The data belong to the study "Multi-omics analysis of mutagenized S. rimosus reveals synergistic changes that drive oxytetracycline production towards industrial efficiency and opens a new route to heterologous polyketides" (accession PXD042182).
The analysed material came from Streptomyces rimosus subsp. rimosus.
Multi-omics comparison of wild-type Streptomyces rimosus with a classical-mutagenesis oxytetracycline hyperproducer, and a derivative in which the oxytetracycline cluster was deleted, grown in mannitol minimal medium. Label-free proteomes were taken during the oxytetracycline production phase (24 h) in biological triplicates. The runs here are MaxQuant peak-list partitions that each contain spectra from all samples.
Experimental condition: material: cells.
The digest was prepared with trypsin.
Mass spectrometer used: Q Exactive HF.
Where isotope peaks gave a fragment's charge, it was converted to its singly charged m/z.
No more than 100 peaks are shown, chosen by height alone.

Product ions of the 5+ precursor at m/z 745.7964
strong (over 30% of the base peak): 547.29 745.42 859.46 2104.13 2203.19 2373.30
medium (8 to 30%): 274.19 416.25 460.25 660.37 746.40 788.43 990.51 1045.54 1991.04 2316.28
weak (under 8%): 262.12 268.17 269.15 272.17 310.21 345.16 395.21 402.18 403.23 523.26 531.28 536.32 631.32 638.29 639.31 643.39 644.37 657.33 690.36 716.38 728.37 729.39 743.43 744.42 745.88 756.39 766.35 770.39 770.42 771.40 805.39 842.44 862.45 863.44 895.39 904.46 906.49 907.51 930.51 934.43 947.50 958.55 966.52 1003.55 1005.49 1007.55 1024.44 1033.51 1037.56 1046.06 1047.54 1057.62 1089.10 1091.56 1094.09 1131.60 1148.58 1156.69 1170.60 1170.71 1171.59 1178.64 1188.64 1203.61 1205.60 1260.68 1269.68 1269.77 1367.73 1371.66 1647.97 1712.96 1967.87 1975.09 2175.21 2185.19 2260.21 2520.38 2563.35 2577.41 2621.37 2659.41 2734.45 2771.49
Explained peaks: 2203.19 b22; 2104.13 b21; 2373.30 b24; 859.46 y8; 547.29 y5; 788.43 y7; 660.37 y6; 2316.28 b23; 990.51 y9; 460.25 y4; 274.19 y2; 1975.09 b20; 1205.60 y12; 1647.97 b17; 2175.21 a22; 771.40 y7-NH3; 1170.71 b12; 2185.19 b22-H2O; 1091.56 y10; 2520.38 b25; 1269.77 b13; 2577.41 b26; 262.12 int GFG; 842.44 y8-NH3; 770.42 y7-H2O; 536.32 b11++; 1148.58 y11; 1260.68 b25++; 268.17 int PAV; 1178.64 b24-NH3++; 403.23 y3
Leading candidate: LPAVRPPSGPVVVVAAHPDDEVLGFGGTMAQLSGEVR
Probability: 99%
PTMs: none
Formula: C165H266N46O50S
Backbone bonds with an ion: 20 of 36
From protein: 1D-myo-inositol 2-acetamido-2-deoxy-alpha-D-glucopyranoside deacetylase (mshB1, A0ABY3YSR4)
Species: Streptomyces rimosus
Observed mass: 3723.946 Da
Residues the ladder does not order: L1-V11, V14-H17, P18-D20, V36-R37